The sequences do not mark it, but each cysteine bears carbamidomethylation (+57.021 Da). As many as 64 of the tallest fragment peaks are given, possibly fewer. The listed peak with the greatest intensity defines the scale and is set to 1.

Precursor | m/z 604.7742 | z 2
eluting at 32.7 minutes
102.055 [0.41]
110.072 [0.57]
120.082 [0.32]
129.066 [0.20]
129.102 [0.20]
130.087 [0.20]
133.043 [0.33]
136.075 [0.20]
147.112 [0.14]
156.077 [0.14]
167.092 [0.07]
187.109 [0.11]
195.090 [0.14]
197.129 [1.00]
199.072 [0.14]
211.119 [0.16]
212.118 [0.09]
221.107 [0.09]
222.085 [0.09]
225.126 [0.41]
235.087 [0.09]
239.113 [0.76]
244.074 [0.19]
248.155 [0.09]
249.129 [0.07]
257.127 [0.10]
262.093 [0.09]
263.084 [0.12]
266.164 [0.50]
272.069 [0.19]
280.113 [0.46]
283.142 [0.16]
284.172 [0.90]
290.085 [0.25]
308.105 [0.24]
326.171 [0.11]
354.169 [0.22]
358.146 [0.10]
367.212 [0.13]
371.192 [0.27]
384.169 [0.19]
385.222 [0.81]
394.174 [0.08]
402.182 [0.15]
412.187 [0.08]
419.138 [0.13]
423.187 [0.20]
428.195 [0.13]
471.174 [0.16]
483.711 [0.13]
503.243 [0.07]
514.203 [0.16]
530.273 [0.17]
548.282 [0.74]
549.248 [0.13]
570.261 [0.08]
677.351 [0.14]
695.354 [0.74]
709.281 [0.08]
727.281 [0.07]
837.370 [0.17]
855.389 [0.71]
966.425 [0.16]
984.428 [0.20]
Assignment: (-17.03)-QLECFYTHK (0.99)
PTMs: cyclisation to pyroglutamate on the N-terminus | Formula: C55H77N13O16S | Theoretical neutral mass: 1207.5332 Da | Bond coverage: 8 of 8 | Observed mass: 1207.534 Da | Order not shown by the fragments: none
Peak labels:
102.055 [0.41] (imm E)
110.072 [0.57] (imm H)
120.082 [0.32] (imm F)
129.066 [0.20] (unknown)
129.102 [0.20] (y1-18)
130.087 [0.20] (y1-17)
133.043 [0.33] (imm C(cam))
136.075 [0.20] (imm Y)
147.112 [0.14] (y1)
156.077 [0.14] (unknown)
167.092 [0.07] (unknown)
187.109 [0.11] (unknown)
195.090 [0.14] (unknown)
197.129 [1.00] (a2)
199.072 [0.14] (unknown)
211.119 [0.16] (TH-28 internal)
212.118 [0.09] (unknown)
221.107 [0.09] (unknown)
222.085 [0.09] (unknown)
225.126 [0.41] (b2)
235.087 [0.09] (unknown)
239.113 [0.76] (TH internal)
244.074 [0.19] (unknown)
248.155 [0.09] (unknown)
249.129 [0.07] (unknown)
257.127 [0.10] (unknown)
262.093 [0.09] (unknown)
263.084 [0.12] (unknown)
266.164 [0.50] (y2-18)
272.069 [0.19] (unknown)
280.113 [0.46] (CF-28 internal)
283.142 [0.16] (unknown)
284.172 [0.90] (y2)
290.085 [0.25] (unknown)
308.105 [0.24] (CF internal)
326.171 [0.11] (a3)
354.169 [0.22] (b3)
358.146 [0.10] (unknown)
367.212 [0.13] (y3-18)
371.192 [0.27] (unknown)
384.169 [0.19] (YTH-18 internal)
385.222 [0.81] (y3)
394.174 [0.08] (unknown)
402.182 [0.15] (YTH internal)
412.187 [0.08] (FYT internal)
419.138 [0.13] (unknown)
423.187 [0.20] (unknown)
428.195 [0.13] (y6^2)
471.174 [0.16] (CFY internal)
483.711 [0.13] (y7-18^2)
503.243 [0.07] (unknown)
514.203 [0.16] (b4)
530.273 [0.17] (y4-18)
548.282 [0.74] (y4)
549.248 [0.13] (y8^2)
570.261 [0.08] (unknown)
677.351 [0.14] (y5-18)
695.354 [0.74] (y5)
709.281 [0.08] (unknown)
727.281 [0.07] (unknown)
837.370 [0.17] (y6-18)
855.389 [0.71] (y6)
966.425 [0.16] (y7-18)
984.428 [0.20] (y7)

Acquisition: Organism(s): Oryctolagus cuniculus. Sample details: strain: paternal line R; material: seminal plasma; extract: 1D SDS-PAGE gel slices, in-gel trypsin digest. The peptides come from proteins digested with trypsin. Instrument of acquisition: TripleTOF 5600.